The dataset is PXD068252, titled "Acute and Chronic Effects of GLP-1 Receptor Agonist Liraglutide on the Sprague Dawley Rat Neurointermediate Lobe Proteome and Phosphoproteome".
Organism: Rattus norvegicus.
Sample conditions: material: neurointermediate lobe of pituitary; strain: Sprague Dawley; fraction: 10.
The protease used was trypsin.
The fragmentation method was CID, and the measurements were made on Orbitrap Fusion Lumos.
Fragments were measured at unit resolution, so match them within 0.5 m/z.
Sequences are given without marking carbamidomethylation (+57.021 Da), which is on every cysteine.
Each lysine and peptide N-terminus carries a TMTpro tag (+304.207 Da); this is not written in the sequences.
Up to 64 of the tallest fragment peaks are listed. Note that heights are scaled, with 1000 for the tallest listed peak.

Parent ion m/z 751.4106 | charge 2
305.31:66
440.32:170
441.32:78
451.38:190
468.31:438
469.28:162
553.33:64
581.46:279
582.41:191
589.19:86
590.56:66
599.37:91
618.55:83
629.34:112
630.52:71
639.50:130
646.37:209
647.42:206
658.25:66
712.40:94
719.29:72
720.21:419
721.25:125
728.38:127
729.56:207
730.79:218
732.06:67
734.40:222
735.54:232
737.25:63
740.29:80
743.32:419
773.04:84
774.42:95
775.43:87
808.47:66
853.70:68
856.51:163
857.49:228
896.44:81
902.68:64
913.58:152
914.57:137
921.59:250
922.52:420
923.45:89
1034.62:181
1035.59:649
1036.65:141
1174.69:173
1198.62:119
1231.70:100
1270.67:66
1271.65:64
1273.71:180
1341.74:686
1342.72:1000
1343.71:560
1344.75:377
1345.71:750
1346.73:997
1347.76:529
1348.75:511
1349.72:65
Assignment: YIFQGPYGPR
How sure: 0.90
PTMs: only the fixed ones; Formula: C66[13C]7H105N15[15N]2O17; Calculated mass: 1500.8050 Da; Precursor mass error: +1.1 ppm; Cleavages seen: 5 of 9; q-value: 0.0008; Neutral mass: 1500.807 Da; Residues the ladder does not order: P6-R10
Matched peaks:
440.32 → a1
468.31 → b1
469.28 → b1 iso1
553.33 → a2
581.46 → b2
629.34 → y6-NH3
646.37 → y6
728.38 → b3
743.32 → precursor-NH3 2+
774.42 → y7
856.51 → b4
913.58 → b5
921.59 → y8
1034.62 → y9